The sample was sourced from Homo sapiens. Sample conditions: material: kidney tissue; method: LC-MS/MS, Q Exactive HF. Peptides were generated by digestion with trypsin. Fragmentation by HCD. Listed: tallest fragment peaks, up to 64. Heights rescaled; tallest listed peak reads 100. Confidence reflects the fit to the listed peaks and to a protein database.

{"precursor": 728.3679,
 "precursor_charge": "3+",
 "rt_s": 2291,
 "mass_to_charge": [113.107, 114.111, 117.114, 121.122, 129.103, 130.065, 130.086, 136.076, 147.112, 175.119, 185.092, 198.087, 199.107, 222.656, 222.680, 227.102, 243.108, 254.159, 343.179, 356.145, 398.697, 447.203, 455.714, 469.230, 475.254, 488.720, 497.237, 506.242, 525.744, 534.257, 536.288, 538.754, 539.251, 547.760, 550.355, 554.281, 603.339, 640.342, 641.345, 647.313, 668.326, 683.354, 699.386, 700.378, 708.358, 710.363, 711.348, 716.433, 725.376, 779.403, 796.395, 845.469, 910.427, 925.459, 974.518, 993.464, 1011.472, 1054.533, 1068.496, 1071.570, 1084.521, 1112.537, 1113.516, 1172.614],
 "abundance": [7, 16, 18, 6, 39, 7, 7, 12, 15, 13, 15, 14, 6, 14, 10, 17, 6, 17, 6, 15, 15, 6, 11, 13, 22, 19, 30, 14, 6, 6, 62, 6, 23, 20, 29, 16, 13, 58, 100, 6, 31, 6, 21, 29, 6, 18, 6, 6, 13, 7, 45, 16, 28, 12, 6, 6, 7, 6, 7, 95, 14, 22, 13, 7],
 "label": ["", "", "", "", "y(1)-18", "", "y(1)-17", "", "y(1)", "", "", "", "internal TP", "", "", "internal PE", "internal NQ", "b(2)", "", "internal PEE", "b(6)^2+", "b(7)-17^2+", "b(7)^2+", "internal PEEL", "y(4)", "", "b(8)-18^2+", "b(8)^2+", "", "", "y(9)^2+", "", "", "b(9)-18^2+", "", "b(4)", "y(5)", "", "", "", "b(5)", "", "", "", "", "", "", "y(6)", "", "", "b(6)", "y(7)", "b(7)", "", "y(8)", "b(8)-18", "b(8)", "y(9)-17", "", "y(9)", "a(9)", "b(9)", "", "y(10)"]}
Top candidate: RPNWNQNTTPEELKQAEK [0.99]
Modified residues: none; Chemical formula: C93H147N29O32; Precursor error: +2.4 ppm; Bonds covered: 13 of 17; Protein match: Large subunit GTPase 1 homolog (LSG1, Q9H089); Species: Homo sapiens; Residues whose order the peaks leave open: R1-P2, N3-W4, Q15-E17